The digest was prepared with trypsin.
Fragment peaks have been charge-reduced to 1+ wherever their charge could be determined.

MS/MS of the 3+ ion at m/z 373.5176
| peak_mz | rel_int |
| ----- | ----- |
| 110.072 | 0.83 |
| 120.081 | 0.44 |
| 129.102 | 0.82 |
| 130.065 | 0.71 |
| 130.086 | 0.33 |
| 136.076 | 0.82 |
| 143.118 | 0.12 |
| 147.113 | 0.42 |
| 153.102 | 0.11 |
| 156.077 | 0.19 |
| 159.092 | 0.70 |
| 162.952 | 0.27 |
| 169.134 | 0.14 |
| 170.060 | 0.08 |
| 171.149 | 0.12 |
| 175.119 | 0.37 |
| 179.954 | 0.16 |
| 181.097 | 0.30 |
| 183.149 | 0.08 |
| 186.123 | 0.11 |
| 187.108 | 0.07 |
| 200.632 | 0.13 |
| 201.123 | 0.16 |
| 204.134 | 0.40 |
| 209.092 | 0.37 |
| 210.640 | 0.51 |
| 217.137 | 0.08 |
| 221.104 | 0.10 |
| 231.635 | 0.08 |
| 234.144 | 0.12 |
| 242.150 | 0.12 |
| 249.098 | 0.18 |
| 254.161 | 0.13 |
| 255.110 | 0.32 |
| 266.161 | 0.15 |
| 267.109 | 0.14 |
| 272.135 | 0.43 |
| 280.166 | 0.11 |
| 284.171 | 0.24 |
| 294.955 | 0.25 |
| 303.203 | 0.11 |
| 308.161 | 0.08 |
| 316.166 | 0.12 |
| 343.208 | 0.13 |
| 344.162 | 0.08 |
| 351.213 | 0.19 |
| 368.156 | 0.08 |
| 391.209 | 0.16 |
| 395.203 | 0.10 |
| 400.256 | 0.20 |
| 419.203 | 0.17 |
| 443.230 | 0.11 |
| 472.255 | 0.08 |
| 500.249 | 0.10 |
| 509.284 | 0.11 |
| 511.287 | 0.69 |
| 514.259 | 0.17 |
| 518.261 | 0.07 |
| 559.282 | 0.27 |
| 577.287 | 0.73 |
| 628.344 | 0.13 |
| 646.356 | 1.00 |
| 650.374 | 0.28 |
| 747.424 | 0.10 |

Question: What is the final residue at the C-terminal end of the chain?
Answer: The residue is lysine (K).

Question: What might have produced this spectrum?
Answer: DRFWTEHK, very strong

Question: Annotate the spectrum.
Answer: 110.072 -> immonium H | 129.102 -> y1-18 | 159.092 -> immonium W | 120.081 -> immonium F | 272.135 -> b2 | 147.113 -> y1 | 130.086 -> y1-17 | 255.110 -> b2-17 | 284.171 -> y2 | 419.203 -> b3 | 514.259 -> y4 | 391.209 -> a3 | 266.161 -> y2-18 | 395.203 -> y3-18 | 368.156 -> TEH internal

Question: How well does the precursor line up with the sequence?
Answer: The mass error is +0.4 ppm, as the calculated m/z is 373.5174.

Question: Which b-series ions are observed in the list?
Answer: b2 and b3.